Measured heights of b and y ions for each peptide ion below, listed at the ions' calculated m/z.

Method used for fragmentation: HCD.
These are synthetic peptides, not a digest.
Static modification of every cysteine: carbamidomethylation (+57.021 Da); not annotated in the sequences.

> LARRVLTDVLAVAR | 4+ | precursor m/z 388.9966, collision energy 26
173.12	1	y3^2+
175.12	5	y1
185.13	1	b2
208.63	1	y4^2+
246.16	11	y2
265.18	1	y5^2+
309.19	1	b8^3+
345.22	19	y3
355.25	1	b6^2+
405.77	1	b7^2+
416.26	41	y4
463.28	100	b8^2+
512.82	54	b9^2+
529.35	4	y5
569.36	20	b10^2+
604.88	8	b11^2+

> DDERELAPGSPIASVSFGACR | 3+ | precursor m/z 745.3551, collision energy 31
175.12	11	y1
335.15	5	y2
406.19	7	y3
463.21	31	y4
492.23	2	b9^2+
535.74	9	b10^2+
582.80	10	y11^2+
584.27	9	b11^2+
610.28	33	y5
640.81	2	b12^2+
645.25	4	b5
676.33	2	b13^2+
697.31	100	y6
703.35	8	y14^2+
758.33	15	b6
796.38	22	y7
829.37	98	b7
883.41	61	y8
886.43	4	b17^2+
926.42	2	b8
954.45	62	y9
983.44	8	b9
1067.53	9	y10
1070.47	55	b10
1164.58	11	y11
1280.61	7	b12

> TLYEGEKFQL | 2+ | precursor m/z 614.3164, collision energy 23
132.10	6	y1
215.14	61	b2
260.16	5	y2
378.20	17	b3
407.23	2	y3
484.74	1	b8^2+
507.24	54	b4
507.25	54	y8^2+
535.32	6	y4
548.77	17	b9^2+
563.79	3	y9^2+
664.37	5	y5
693.31	4	b6
721.39	45	y6
821.40	3	b7
850.43	37	y7
968.47	10	b8
1013.49	100	y8
1096.53	8	b9
1126.58	1	y9

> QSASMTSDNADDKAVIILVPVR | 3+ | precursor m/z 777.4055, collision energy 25
175.12	7	y1
216.10	24	b2
287.14	15	b3
348.74	4	y6^2+
371.24	38	y3
374.17	9	b4
405.28	4	y7^2+
470.31	56	y4
505.21	6	b5
554.38	7	y10^2+
583.39	74	y5
611.90	9	y11^2+
669.41	3	y12^2+
676.28	4	b13^2+
693.29	3	b7
696.48	74	y6
704.93	4	y13^2+
761.33	16	b15^2+
761.95	17	y14^2+
809.56	81	y7
817.87	14	b16^2+
819.46	19	y15^2+
862.98	57	y16^2+
874.41	12	b17^2+
908.63	27	y8
913.50	100	y17^2+
930.95	6	b18^2+
979.02	35	y18^2+
979.67	14	y9
1022.54	45	y19^2+
1058.06	53	y20^2+
1101.58	14	y21^2+
1107.76	4	y10
1222.79	3	y11
1223.45	3	b12
1337.82	3	y12

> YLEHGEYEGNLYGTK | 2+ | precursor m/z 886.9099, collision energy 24
147.11	6	y1
248.16	9	y2
277.15	12	b2
305.18	22	y3
468.25	12	y4
543.26	31	b4
581.33	6	y5
600.28	10	b5
684.31	100	y12^2+
729.32	18	b6
748.84	56	y13^2+
752.39	14	y7
805.38	18	y14^2+
881.44	15	y8
1021.43	11	b8
1044.50	13	y9
1173.54	10	y10
1192.49	6	b10
1230.56	64	y11
1305.57	11	b11
1367.62	13	y12
1468.64	12	b12

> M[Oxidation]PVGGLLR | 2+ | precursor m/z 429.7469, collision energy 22
175.12	18	y1
245.10	37	b2
288.20	18	y2
307.70	4	y6^2+
344.16	43	b3
356.23	28	y7^2+
401.19	4	b4
401.29	11	y3
458.21	1	b5
458.31	19	y4
515.33	100	y5
571.29	2	b6
614.40	54	y6
684.37	3	b7
711.45	36	y7

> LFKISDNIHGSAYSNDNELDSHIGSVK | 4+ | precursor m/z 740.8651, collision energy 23
147.11	33	y1
261.16	33	b2
364.21	21	y7^2+
389.25	16	b3
390.23	22	y4
421.72	9	y8^2+
478.26	21	y9^2+
502.34	23	b4
503.32	13	y5
534.80	26	b9^2+
599.81	20	y11^2+
642.34	26	b12^2+
669.31	30	b18^3+
677.31	32	y19^3+
723.87	35	b13^2+
753.02	26	y21^3+
757.86	22	y14^2+
791.36	15	y22^3+
820.37	80	y23^3+
842.44	46	y8
857.74	15	b23^3+
858.07	100	y24^3+
881.92	37	b16^2+
900.77	73	y25^3+
946.93	32	y18^2+
955.52	33	y9